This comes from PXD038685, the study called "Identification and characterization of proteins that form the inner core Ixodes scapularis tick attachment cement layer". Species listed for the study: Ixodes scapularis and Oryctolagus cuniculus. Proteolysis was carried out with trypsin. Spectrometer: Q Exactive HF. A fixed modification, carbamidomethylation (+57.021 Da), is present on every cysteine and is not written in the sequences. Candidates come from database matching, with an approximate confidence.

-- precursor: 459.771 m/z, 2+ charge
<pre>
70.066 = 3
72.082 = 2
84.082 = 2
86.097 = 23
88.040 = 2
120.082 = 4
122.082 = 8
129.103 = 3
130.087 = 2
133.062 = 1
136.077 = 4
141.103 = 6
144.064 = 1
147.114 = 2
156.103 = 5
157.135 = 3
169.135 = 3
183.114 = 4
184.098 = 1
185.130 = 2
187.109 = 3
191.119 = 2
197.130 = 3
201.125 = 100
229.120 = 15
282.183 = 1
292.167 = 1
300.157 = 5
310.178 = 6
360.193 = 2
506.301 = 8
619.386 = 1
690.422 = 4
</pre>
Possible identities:
#1 DIALPVYK (firm)
Chemical formula: C44H71N9O12
Theoretical neutral mass: 917.5222 Da
Matched intensity: 84%
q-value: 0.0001
Protein: Hemelipoglycoprotein, putative (IscW_ISCW021709, B7Q406)
Organism: Ixodes scapularis
Stretches of unproven order: D1-I2, P5-V6
Ion assignments: imm. P = 70.066, imm. V = 72.082, imm. K-NH3 = 84.082, imm. L/I = 86.097, a1 = 88.040, y1-H2O = 129.103, y1-NH3 = 130.087, imm. Y = 136.077, y1 = 147.114, int(IA-CO) = 157.135, int(PV-CO) = 169.135, int(IA) = 185.130, int(PV) = 197.130, a2 = 201.125, b2 = 229.120, int(ALP) = 282.183, y2-H2O = 292.167, b3 = 300.157, y2 = 310.178, int(PVY) = 360.193, y4 = 506.301, y5 = 619.386, y6 = 690.422